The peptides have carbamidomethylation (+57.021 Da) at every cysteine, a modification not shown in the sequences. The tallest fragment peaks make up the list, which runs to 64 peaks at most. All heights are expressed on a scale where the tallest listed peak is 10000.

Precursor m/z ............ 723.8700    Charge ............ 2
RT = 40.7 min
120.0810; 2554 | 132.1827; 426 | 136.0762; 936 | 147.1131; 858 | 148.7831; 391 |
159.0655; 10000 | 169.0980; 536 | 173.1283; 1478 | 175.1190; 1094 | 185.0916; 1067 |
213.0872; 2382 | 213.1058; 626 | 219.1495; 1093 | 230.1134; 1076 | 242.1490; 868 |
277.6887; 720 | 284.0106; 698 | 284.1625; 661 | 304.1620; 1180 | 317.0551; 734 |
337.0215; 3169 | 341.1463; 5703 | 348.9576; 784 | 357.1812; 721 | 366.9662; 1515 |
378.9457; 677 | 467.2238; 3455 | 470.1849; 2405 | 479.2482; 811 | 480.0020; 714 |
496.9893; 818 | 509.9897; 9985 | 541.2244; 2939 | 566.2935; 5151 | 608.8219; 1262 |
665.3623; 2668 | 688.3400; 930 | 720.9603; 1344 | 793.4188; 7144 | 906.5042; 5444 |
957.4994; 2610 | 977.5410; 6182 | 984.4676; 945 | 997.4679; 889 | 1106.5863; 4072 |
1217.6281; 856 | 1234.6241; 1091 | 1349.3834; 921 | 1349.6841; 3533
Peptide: PDQEALQVVYER (confidence 0.90)
Mods: none
Molecular formula: C63H99N17O22
Theoretical neutral mass: 1445.7151 Da
Cleavages seen: 11 of 11
Source protein: ADP-ribosylation factor-binding protein GGA2 (GGA2, Q9UJY4)
Species: Homo sapiens
Neutral mass: 1445.725 Da
Order not shown by the fragments: none
Explained peaks: y1 +R 175.1190 | y2 +E 304.1620 | y3 +Y 467.2238 | y4 +V 566.2935 | y5 +V 665.3623 | y6 +Q 793.4188 | y7 +L 906.5042 | y8 +A 977.5410 | y9 +E 1106.5863 | y11 +DQ 1349.6841 | b2 +PD 213.0872 | b3 +Q 341.1463 | b4 +E 470.1849 | b5 +A 541.2244 | y10-NH3 1217.6281 | y10-H2O^2 608.8219 | a2 185.0916 | int LQ 242.1490 | immonium Y 136.0762

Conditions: In terms of species, the sample is from Homo sapiens. Spectra were acquired by HCD fragmentation.